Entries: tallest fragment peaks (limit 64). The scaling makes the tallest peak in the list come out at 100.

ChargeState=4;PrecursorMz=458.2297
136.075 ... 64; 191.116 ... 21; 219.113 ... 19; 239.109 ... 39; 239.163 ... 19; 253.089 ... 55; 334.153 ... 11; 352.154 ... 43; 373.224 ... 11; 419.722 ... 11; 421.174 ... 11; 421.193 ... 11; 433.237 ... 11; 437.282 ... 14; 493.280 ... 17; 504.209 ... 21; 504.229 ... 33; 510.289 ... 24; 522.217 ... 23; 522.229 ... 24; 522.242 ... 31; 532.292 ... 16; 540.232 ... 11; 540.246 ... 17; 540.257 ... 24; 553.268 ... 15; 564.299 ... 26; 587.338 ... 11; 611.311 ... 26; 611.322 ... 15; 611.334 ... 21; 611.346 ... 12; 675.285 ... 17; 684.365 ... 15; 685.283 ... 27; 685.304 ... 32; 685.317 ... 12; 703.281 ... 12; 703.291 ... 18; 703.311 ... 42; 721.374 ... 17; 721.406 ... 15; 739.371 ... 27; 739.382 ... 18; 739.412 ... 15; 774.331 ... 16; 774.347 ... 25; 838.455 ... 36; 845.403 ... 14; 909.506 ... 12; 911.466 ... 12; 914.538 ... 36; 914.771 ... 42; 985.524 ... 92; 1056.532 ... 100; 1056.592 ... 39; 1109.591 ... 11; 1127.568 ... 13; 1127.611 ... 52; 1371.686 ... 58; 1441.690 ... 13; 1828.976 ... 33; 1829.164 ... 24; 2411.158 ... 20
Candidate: DHVSTYAAFVQTHRPT
ID confidence: near certain, 99%
Calculated monoisotopic mass: 1828.8856 Da
Matched intensity: 37%
Cleavages seen: 9 of 15
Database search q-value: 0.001
From protein: HLA class II histocompatibility antigen, DP alpha 1 chain (HLA-DPA1, P20036)
Residues: 35-50
Species: Homo sapiens
Order not shown by the fragments: D1-H2, V3-T5, T12-H13, R14-T16
Interpreted peaks: 985.524 is y8, 136.075 is imm(Y), 253.089 is b2, 1127.611 is y10, 352.154 is b6^2, 703.311 is b6, 838.455 is y7, 685.304 is b6-18, 564.299 is y10^2, 774.347 is b7, 522.229 is b5-18, 739.382 is y6, 540.246 is b5, 721.374 is y6-18, 611.322 is y5, 419.722 is y7^2, 1109.591 is y10-18, 373.224 is y3, 334.153 is b3-18

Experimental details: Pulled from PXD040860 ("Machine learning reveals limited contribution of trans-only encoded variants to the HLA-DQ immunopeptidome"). This one is from Homo sapiens. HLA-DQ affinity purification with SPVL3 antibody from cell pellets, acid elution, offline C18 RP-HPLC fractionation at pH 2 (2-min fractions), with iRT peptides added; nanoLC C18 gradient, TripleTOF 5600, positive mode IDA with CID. Conditions of this sample: run type: fraction series; strain: IHW09052; material: HLA-homozygous B lymphoblastoid cells; medium: RPMI with 15% fetal bovine serum and sodium pyruvate; extract: HLA-DQ-bound peptides (SPVL3 antibody affinity eluate); fraction: RP-HPLC fraction 20. Sample preparation did not include digestion with a protease. The instrument in this experiment was TripleTOF 5600.